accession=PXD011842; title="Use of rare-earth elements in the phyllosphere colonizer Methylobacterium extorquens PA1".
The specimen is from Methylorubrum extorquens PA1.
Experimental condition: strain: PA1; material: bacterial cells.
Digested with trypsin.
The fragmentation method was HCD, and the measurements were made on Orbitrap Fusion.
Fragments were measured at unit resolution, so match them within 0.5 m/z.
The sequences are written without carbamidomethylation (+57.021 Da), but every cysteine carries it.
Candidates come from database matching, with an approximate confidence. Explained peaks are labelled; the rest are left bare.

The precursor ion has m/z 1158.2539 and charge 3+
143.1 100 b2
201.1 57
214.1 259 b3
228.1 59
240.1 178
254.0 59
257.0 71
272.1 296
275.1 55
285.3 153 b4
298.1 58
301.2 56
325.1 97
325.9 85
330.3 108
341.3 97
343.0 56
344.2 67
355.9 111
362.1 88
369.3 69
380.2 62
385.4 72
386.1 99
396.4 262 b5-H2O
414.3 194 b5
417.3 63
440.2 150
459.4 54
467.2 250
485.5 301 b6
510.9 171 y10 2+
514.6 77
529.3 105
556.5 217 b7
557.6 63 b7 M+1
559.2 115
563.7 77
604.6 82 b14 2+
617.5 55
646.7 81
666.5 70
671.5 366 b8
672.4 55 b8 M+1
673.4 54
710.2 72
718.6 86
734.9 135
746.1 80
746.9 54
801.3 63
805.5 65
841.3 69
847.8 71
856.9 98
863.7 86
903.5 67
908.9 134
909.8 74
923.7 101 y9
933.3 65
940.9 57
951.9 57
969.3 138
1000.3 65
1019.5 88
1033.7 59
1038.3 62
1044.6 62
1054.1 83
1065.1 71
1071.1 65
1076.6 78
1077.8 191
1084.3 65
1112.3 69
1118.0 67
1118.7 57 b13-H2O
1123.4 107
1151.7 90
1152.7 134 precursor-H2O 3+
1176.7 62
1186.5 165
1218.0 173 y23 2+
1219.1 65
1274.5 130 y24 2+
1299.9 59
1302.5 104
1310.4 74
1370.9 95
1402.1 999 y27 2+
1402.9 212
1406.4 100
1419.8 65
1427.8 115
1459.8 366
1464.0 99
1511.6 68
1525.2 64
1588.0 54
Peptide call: AAAAEAADPSALPAFLM(ox)TATRNPTPPPSPEAPVAR, probability 0.90
Molecular formula: C152H242N42O49S
Precursor mass error: -1.7 ppm
Intensity explained: 34%
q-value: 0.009
Measured neutral mass: 3471.740 Da
Residues the ladder does not order: P9-A11, P13-A14, F15-P25, P27-R35